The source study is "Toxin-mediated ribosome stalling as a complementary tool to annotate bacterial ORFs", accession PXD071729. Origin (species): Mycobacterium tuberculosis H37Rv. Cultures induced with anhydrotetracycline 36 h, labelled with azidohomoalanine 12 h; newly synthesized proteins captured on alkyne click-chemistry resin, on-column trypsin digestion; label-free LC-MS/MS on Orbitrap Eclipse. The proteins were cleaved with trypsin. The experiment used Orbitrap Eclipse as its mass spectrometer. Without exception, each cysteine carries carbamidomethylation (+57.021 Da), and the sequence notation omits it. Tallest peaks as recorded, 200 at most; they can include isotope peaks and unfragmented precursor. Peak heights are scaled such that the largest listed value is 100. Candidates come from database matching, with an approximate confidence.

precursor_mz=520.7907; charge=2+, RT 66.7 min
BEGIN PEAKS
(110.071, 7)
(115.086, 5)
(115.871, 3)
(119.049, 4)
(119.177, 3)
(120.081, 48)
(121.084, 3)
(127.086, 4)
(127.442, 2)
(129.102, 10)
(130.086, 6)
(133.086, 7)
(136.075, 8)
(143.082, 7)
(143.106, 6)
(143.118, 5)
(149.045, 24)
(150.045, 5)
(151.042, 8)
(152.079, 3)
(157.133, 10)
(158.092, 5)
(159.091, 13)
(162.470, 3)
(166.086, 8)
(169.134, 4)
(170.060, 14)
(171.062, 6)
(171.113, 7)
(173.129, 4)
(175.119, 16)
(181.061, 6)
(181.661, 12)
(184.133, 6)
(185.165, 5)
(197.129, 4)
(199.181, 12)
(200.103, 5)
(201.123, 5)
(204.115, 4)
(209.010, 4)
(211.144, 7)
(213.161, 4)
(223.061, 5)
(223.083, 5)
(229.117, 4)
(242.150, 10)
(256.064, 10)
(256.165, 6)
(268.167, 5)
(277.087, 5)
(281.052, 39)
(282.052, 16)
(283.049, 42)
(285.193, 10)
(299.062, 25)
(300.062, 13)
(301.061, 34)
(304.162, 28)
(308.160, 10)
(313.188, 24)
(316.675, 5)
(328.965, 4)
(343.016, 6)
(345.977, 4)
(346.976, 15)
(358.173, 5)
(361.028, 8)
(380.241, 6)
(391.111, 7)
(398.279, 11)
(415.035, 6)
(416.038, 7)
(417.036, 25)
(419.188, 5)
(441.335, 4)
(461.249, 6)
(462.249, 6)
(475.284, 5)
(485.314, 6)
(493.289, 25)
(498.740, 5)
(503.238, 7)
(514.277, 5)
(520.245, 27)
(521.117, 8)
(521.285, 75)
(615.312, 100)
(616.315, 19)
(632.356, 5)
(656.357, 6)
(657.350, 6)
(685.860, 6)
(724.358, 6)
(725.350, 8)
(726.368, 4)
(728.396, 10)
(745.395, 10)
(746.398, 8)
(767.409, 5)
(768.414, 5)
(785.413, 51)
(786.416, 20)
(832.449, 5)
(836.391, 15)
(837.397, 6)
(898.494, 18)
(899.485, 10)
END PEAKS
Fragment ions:
| m/z | ion |
|---|---|
| 115.086 | a2 |
| 143.082 | b2 |
| 158.092 | y1-NH3 |
| 175.119 | y1 |
| 242.150 | int(ALG) |
| 256.165 | b3 |
| 268.167 | int(GLP) |
| 285.193 | a4 |
| 304.162 | y2 |
| 308.160 | y5++ |
| 313.188 | b4 |
| 419.188 | y3 |
| 615.312 | y5 |
| 616.315 | y5 M+1 |
| 728.396 | y6 |
| 767.409 | y7-H2O |
| 785.413 | y7 |
| 786.416 | y7 M+1 |
| 898.494 | y8 |
Candidate: AALGLPVDER (99%)
Formula: C45H77N13O15
Monoisotopic mass: 1039.5662 Da
Matched intensity: 29%
Bond coverage: 7 of 9
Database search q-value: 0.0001
Species: Mycobacterium tuberculosis
Measured neutral mass: 1039.567 Da